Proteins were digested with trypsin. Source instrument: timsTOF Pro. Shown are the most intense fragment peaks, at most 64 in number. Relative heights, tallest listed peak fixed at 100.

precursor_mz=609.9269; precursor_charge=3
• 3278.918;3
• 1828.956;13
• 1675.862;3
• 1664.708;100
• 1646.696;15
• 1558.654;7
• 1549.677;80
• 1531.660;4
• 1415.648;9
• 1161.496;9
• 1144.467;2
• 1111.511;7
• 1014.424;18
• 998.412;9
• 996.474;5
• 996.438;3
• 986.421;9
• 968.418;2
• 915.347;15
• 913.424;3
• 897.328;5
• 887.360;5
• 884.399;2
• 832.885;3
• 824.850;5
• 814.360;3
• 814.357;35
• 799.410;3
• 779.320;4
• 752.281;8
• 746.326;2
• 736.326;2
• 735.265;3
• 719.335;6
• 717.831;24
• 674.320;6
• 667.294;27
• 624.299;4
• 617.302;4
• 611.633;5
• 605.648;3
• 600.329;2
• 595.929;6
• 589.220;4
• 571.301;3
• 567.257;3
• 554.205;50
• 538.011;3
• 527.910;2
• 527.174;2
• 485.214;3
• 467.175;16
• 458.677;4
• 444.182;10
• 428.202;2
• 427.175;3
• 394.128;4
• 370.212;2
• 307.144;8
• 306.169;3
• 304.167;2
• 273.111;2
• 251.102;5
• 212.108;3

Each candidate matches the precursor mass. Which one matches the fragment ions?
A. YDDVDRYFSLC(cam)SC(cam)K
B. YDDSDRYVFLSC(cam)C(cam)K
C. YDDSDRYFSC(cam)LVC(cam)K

Candidate B: YDDSDRYVFLSC(cam)C(cam)K.

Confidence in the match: secure, 99%
Peak labels: 251.102: a2, 307.144: y2, 394.128: b3, 467.175: y3, 554.205: y4, 667.294: y5, 674.320: y10 2+, 717.831: y11 2+, 735.265: b6-NH3, 752.281: b6, 814.357: y6, 887.360: a7, 897.328: b7-H2O, 913.424: y7, 915.347: b7, 986.421: a8, 1014.424: b8, 1144.467: b9-NH3, 1161.496: b9, 1531.660: y12-H2O, 1549.677: y12, 1646.696: y13-H2O, 1664.708: y13